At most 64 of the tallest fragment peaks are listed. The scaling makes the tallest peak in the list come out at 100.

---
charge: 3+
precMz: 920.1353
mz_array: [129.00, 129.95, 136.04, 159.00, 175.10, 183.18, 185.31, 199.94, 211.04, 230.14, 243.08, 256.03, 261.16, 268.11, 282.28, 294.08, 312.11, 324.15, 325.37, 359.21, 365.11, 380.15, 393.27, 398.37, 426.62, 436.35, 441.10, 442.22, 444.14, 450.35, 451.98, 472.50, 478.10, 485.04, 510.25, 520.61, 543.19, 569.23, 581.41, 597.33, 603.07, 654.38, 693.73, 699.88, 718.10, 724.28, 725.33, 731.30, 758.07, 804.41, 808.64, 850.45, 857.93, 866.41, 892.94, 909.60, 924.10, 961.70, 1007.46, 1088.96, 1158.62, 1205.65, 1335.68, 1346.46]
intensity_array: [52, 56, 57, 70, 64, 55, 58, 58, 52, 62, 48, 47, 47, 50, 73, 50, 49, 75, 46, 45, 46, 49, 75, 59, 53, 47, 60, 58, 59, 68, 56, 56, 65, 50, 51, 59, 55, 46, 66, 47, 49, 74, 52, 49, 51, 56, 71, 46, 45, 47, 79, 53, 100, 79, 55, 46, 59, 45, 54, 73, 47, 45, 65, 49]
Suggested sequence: unidentified

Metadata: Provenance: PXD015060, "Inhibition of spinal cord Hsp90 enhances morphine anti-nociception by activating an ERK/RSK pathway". Material from Mus musculus was analysed. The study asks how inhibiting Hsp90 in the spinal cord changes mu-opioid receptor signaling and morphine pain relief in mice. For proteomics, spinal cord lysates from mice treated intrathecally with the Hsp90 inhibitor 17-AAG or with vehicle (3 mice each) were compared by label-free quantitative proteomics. Recorded for this sample: material: spinal cord lysate; extract: SDS-PAGE gel slice, in-gel trypsin digest. The measurements were made on Orbitrap Fusion Lumos. Expect fragment mass errors of up to 0.5 m/z.